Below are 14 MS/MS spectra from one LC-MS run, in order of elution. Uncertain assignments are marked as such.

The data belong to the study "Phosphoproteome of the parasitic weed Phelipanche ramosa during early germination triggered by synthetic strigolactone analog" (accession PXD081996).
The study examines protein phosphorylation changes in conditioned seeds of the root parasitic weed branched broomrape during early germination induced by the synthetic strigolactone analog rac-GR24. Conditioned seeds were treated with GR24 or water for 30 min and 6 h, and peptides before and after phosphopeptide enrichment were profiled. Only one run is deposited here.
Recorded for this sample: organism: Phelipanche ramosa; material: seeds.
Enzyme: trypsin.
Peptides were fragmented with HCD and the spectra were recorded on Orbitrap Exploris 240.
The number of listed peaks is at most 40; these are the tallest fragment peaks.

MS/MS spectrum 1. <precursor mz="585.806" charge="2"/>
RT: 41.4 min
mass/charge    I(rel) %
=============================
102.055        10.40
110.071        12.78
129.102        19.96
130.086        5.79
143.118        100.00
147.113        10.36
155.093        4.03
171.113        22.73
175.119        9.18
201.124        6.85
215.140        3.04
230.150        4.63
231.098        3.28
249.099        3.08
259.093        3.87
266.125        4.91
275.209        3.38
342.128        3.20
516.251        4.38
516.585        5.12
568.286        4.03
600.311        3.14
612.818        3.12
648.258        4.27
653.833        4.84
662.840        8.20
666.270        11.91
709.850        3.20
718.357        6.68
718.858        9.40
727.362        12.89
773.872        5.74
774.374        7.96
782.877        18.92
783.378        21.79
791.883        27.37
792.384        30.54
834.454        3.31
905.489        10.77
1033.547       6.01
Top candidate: HQATQIVSMR
Confidence: strong, 90%
PTMs: none; Calculated mass: 1169.5975 Da; Intensity explained: 11%; Order taken from the database: T4-M9
Ion assignments:
175.12 → y1
834.45 → y7
905.49 → y8
1033.55 → y9
266.13 → b2
249.10 → b2-NH3
110.07 → immonium H

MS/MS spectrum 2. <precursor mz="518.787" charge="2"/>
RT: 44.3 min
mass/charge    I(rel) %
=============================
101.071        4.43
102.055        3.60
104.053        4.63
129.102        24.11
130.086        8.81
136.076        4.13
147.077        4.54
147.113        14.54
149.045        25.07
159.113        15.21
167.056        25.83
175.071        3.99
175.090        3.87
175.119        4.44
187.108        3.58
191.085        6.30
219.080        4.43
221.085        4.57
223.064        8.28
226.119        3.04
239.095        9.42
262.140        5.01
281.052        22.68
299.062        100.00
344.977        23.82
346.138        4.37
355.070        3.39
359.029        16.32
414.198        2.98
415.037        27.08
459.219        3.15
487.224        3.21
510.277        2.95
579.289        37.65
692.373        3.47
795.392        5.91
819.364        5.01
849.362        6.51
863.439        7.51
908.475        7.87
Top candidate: KLQEYLDK
Confidence: strong, 90%
PTMs: none; Calculated mass: 1035.5601 Da; Intensity explained: 17%; Order taken from the database: Q3-L6
Ion assignments:
147.11 → y1
262.14 → y2
795.39 → y6
908.48 → y7
129.10 → y1-H2O
130.09 → y1-NH3
510.28 → p-NH3++
101.07 → immonium Q
102.06 → immonium E
136.08 → immonium Y

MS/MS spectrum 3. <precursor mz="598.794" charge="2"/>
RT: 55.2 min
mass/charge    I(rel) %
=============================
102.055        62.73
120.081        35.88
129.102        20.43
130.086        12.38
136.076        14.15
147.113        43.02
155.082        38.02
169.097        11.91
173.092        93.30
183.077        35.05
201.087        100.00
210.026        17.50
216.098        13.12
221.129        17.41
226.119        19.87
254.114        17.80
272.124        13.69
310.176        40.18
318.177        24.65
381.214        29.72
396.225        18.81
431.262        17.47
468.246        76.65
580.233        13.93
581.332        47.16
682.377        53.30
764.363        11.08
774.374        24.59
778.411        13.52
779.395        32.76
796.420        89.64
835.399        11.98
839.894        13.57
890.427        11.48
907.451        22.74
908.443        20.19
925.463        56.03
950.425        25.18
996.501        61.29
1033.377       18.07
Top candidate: EAAENTLSAYK
Confidence: very strong, 99%
PTMs: none; Calculated mass: 1195.5721 Da; Intensity explained: 75%; Order taken from the database: E1-A2
Ion assignments:
147.11 → y1
310.18 → y2
381.21 → y3
468.25 → y4
581.33 → y5
682.38 → y6
796.42 → y7
925.46 → y8
996.50 → y9
201.09 → b2
272.12 → b3
129.10 → y1-H2O
130.09 → y1-NH3
778.41 → y7-H2O
779.40 → y7-NH3
907.45 → y8-H2O
908.44 → y8-NH3
183.08 → b2-H2O
254.11 → b3-H2O
102.06 → a1
173.09 → a2
216.10 → internal-NT
136.08 → immonium Y

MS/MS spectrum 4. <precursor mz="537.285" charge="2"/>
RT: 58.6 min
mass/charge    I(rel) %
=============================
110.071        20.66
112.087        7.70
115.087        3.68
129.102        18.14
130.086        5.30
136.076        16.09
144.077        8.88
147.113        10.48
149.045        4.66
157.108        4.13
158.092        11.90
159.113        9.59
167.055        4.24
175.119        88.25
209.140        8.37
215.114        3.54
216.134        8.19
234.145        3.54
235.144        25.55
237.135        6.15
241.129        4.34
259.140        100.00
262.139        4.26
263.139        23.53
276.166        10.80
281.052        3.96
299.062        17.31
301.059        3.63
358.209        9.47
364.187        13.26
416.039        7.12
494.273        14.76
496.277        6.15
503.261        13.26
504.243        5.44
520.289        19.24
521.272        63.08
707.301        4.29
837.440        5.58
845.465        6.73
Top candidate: HVEFVSIDK
Confidence: strong, 90%
PTMs: none; Calculated mass: 1072.5553 Da; Intensity explained: 13%; Order taken from the database: H1-V2, E3-I7
Ion assignments:
147.11 → y1
262.14 → y2
837.44 → y7
237.14 → b2
129.10 → y1-H2O
130.09 → y1-NH3
209.14 → a2
110.07 → immonium H

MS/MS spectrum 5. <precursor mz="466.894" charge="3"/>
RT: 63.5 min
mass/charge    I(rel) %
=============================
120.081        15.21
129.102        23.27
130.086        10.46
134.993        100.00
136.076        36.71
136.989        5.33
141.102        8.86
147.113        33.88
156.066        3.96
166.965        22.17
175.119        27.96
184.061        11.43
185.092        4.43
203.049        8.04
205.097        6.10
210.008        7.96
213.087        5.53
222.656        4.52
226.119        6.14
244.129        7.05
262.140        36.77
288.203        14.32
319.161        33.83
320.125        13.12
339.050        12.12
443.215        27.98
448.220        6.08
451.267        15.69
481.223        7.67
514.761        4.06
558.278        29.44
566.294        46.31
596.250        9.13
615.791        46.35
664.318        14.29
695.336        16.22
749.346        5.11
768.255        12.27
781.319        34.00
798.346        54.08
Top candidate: APDSYYEELRR
Confidence: very strong, 99%
PTMs: none; Calculated mass: 1397.6575 Da; Intensity explained: 25%; Order taken from the database: Y5-E8, L9-R10
Ion assignments:
175.12 → y1
222.66 → y3++
514.76 → y7++
558.28 → y8++
615.79 → y9++
664.32 → y10++
443.22 → y10+++
141.10 → a2
136.08 → immonium Y

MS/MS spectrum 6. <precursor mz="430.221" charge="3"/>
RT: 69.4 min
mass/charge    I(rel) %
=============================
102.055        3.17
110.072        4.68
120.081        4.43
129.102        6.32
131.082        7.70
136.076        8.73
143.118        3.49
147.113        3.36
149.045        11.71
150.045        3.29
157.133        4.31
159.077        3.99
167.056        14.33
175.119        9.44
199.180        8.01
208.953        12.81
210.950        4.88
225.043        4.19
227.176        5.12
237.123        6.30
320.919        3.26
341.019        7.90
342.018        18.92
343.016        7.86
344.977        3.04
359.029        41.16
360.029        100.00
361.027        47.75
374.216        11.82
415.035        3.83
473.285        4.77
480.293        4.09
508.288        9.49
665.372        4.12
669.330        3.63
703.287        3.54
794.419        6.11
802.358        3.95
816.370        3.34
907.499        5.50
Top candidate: YGHVMDLVAQR
Confidence: strong, 90%
PTMs: none; Calculated mass: 1287.6394 Da; Intensity explained: 11%; Order taken from the database: Y1-D6, A9-Q10
Ion assignments:
175.12 → y1
374.22 → y3
473.29 → y4
703.29 → b6
816.37 → b7
110.07 → immonium H
136.08 → immonium Y

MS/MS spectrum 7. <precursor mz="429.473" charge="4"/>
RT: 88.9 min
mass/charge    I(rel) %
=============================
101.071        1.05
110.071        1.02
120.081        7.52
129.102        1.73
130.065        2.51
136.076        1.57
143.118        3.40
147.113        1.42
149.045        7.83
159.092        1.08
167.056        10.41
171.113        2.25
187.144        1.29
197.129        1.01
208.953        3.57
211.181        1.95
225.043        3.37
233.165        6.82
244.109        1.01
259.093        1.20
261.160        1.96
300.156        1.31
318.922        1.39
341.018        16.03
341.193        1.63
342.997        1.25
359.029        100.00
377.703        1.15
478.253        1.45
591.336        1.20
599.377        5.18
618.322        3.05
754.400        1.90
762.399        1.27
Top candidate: FLGWQDTLYLHHGK
Confidence: strong, 90%
PTMs: none; Calculated mass: 1713.8627 Da; Intensity explained: 16%; Order taken from the database: F1-L2, G3-L8, H12-G13
Ion assignments:
147.11 → y1
341.19 → y3
478.25 → y4
591.34 → y5
754.40 → y6
377.70 → y6++
261.16 → b2
129.10 → y1-H2O
233.17 → a2
101.07 → immonium Q
110.07 → immonium H
120.08 → immonium F
136.08 → immonium Y
159.09 → immonium W

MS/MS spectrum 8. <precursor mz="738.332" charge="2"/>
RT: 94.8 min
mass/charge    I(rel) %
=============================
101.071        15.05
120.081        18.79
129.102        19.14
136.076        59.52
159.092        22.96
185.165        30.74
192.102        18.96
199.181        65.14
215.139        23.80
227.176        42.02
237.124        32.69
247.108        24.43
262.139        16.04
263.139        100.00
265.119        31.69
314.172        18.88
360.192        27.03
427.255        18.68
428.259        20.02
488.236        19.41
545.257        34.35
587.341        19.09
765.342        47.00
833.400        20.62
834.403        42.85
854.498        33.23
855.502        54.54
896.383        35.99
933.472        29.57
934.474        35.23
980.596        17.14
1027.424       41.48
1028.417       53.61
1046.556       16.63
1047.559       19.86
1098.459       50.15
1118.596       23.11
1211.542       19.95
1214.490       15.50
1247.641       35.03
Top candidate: YTIAMMGYGPEDK
Confidence: very strong, 99%
PTMs: none; Calculated mass: 1474.6472 Da; Intensity explained: 36%; Order taken from the database: Y1-T2, G7-Y8, P10-E11, D12-K13
Ion assignments:
262.14 → y2
488.24 → y4
545.26 → y5
765.34 → y7
896.38 → y8
1027.42 → y9
1098.46 → y10
1211.54 → y11
265.12 → b2
129.10 → y1-H2O
247.11 → b2-H2O
360.19 → b3-H2O
237.12 → a2
136.08 → immonium Y

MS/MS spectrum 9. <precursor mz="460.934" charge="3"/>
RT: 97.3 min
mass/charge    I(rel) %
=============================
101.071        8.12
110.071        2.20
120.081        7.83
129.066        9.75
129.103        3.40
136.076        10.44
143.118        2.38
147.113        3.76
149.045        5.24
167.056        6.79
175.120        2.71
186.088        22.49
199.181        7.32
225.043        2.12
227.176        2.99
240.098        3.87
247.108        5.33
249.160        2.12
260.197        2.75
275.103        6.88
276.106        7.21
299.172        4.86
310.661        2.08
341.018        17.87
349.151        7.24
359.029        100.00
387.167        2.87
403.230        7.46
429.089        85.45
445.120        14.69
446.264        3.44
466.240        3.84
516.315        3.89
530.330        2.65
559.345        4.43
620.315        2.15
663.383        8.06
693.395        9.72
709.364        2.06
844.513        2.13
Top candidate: HTNIATALLGEIK
Confidence: strong, 90%
PTMs: none; Calculated mass: 1379.7773 Da; Intensity explained: 8%; Order taken from the database: H1-I4, T6-A7, G10-E11
Ion assignments:
147.11 → y1
260.20 → y2
446.26 → y4
559.35 → y5
844.51 → y8
466.24 → b4
709.36 → b7
129.10 → y1-H2O
620.32 → b6-H2O
310.66 → b6-H2O++
110.07 → immonium H

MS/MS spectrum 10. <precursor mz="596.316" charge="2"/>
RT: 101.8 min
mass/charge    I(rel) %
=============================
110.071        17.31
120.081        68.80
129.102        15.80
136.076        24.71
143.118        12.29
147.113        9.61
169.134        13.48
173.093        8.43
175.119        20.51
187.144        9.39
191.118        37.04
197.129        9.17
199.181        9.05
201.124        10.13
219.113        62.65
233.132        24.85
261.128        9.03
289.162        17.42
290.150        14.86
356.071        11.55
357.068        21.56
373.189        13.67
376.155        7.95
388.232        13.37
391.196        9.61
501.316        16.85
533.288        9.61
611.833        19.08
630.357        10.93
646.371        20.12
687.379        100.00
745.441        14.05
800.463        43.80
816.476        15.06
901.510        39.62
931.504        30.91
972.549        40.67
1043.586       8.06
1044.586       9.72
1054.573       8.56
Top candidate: M(+15.99)LDAVLLNMR
Confidence: weak, 50%
Not ruled out: M(+15.99)LDAVILNMR, weak, 50%
Ion assignments, assuming the first:
175.12 → y1
533.29 → y4
646.37 → y5
745.44 → y6
816.48 → y7
931.50 → y8
1044.59 → y9
261.13 → b2
376.16 → b3
197.13 → b2-CH4SO
233.13 → a2
Another precursor seems to contribute: FAATLGELVGGR/2 at m/z 595.83, with b2 219.11, y3 289.16, b3 290.15, y4 388.23, b4 391.20, y5 501.32, y6 630.36, y7 687.38, y8 800.46, y9 901.51, y10 972.55, y11 1043.59

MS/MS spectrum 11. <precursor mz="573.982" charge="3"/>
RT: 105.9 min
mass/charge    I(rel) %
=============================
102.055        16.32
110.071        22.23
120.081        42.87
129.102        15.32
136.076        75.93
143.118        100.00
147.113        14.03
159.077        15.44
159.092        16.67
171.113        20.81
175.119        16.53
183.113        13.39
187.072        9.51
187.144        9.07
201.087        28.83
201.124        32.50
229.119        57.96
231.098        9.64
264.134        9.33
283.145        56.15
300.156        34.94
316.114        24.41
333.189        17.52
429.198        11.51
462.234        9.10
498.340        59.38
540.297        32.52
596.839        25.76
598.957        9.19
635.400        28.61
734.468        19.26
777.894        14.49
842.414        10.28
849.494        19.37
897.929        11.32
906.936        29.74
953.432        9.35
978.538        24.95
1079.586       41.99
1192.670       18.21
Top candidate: LDAEVLTEDIHPLVR
Confidence: very strong, 99%
PTMs: none; Calculated mass: 1718.9203 Da; Intensity explained: 39%; Order taken from the database: L1-D2, I10-V14
Ion assignments:
175.12 → y1
734.47 → y6
849.49 → y7
978.54 → y8
1079.59 → y9
540.30 → y9++
1192.67 → y10
596.84 → y10++
229.12 → b2
300.16 → b3
429.20 → b4
201.12 → a2
316.11 → internal-DAE
102.06 → immonium E
110.07 → immonium H

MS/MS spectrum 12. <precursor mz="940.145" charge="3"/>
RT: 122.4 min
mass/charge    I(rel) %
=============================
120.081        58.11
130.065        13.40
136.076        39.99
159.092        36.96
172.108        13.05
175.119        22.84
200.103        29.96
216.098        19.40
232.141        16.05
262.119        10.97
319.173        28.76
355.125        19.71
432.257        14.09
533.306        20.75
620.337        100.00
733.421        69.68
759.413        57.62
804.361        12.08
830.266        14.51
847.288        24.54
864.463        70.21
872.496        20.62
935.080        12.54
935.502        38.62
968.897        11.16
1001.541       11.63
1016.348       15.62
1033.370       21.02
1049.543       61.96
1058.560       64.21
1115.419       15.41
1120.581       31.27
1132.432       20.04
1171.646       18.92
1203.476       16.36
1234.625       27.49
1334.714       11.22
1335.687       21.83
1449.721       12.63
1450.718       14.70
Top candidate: AQVEGLEIDEESLAYLGEIGQQASLR
Confidence: strong, 90%
PTMs: none; Calculated mass: 2817.4032 Da; Intensity explained: 25%; Order taken from the database: A1-Q2, V3-A14, G20-L25
Ion assignments:
175.12 → y1
759.41 → y7
872.50 → y8
1001.54 → y9
1058.56 → y10
1171.65 → y11
1334.71 → y12
200.10 → b2
172.11 → a2
136.08 → immonium Y

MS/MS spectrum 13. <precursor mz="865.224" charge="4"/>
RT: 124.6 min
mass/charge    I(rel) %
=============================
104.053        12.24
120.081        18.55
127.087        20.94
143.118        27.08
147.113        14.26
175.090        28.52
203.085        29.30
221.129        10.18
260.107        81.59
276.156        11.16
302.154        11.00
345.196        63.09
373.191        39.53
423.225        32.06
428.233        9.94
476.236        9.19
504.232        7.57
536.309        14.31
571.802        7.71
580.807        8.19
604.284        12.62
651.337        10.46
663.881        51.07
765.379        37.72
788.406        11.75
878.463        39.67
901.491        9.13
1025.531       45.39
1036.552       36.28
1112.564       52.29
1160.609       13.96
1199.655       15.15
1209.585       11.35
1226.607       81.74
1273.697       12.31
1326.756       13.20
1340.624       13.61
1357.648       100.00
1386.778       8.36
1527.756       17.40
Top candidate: TFSGNRPSLSILLPSLNAYNIGQLLAIYEHR
Confidence: weak, 60%
Not ruled out: something unlisted, weak, 40%
Ion assignments:
604.28 → y4
788.41 → y6
901.49 → y7
1199.66 → y10
1036.55 → y18++
1160.61 → b11
580.81 → b11++
1273.70 → b12
1386.78 → b13
571.80 → b11-H2O++
221.13 → a2
120.08 → immonium F
Another precursor seems to contribute: AMGIMNSFINDIFEK/2 at m/z 865.42, with y1 147.11, b2 203.09, b3 260.11, y2 276.16, b4 373.19, y3 423.23, b5 504.23, y4 536.31, y5 651.34, y6 765.38, y7 878.46, y8 1025.53, y9 1112.56, y10 1226.61, y11 1357.65, y13 1527.76

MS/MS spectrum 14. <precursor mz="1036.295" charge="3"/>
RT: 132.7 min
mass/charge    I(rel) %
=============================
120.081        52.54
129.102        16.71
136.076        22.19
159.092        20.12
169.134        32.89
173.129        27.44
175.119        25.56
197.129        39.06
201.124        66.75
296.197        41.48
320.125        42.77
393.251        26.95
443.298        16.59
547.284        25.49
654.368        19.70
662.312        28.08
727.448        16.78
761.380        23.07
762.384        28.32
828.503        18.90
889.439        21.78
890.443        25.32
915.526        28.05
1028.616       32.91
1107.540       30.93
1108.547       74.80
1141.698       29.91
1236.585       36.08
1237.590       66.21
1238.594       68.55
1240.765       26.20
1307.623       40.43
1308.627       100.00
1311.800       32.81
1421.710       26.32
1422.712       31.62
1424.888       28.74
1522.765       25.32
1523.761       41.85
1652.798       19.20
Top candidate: SIVPVVMAGVLGIYGLIIAVIISTGINPKAK
Confidence: strong, 90%
PTMs: none; Calculated mass: 3105.8603 Da; Intensity explained: 29%; Order taken from the database: S1-I2, V3-I17, G25-N27, P28-K31
Ion assignments:
443.30 → y4
727.45 → y7
828.50 → y8
915.53 → y9
1028.62 → y10
1141.70 → y11
1240.77 → y12
1311.80 → y13
1424.89 → y14
201.12 → b2
129.10 → y1-H2O
173.13 → a2
296.20 → internal-VPV
136.08 → immonium Y